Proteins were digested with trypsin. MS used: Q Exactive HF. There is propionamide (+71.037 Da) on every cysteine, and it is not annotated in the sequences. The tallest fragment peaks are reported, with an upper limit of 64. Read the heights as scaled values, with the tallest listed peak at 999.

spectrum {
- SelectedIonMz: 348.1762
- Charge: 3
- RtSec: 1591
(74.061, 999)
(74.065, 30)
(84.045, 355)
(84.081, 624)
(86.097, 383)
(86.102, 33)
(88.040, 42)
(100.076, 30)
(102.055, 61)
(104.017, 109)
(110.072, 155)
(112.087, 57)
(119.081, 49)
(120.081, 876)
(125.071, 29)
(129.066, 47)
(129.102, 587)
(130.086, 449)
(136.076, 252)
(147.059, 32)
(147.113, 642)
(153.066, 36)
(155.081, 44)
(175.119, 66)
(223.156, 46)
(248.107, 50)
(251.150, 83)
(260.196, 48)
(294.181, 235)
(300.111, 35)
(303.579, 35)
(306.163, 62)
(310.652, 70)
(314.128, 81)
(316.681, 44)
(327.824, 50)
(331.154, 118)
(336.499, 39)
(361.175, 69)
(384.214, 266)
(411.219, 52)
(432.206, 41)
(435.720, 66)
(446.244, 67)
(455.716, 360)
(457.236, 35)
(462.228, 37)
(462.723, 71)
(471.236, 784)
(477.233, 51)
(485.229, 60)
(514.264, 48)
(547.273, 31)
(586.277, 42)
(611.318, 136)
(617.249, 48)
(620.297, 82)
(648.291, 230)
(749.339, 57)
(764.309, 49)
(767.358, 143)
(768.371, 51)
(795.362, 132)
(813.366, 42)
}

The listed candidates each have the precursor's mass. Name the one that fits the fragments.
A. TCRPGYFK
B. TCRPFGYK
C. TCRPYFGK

TCRPGYFK, option A. Matches among the b and y ions: 11 for A, 8 for B and 8 for C.

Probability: 0.99
Fragment ions: {"74.061": "y1 2+", "84.081": "immonium K-NH3", "112.087": "immonium R-NH3", "120.081": "immonium F", "129.102": "y1-H2O", "130.086": "y1-NH3", "136.076": "immonium Y", "147.113": "y1", "155.081": "int(PG)", "248.107": "a2", "294.181": "y2", "306.163": "y5 2+", "331.154": "int(CR)", "384.214": "y6 2+", "432.206": "b3", "462.723": "y7-NH3 2+", "471.236": "y7 2+", "485.229": "int(CRPG)", "514.264": "y4", "586.277": "b5", "611.318": "y5", "749.339": "b6"}